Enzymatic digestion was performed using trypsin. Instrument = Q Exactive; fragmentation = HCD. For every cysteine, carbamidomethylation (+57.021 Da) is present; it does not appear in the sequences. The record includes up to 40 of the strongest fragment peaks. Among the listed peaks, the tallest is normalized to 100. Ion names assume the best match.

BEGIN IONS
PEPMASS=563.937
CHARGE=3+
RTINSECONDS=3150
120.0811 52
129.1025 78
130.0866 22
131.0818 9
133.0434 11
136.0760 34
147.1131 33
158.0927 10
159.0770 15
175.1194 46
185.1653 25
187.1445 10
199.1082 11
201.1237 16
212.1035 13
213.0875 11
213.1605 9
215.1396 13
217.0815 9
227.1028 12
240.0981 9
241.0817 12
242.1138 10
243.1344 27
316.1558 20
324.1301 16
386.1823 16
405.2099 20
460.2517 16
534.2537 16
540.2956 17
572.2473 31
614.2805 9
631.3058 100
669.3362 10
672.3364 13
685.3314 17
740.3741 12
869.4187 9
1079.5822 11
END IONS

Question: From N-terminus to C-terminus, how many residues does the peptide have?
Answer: 14 residues long.

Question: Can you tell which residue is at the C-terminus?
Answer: Residue: arginine (R).

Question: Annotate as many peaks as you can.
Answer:
- 631.3058: y5
- 120.0811: imm F
- 175.1194: y1
- 572.2473: b5
- 316.1558: y5^2
- 405.2099: y3
- 685.3314: b6
- 534.2537: y4
- 386.1823: b3
- 324.1301: internal HAD
- 215.1396: internal TL
- 227.1028: internal PE
- 199.1082: internal PE-CO
- 133.0434: imm C(cam)
- 187.1445: internal TL-CO
- 158.0927: y1-NH3
- 614.2805: y5-NH3

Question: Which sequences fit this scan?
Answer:
  TFHADICTLPETER: secure, 99%

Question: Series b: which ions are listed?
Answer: b3, b5 and b6.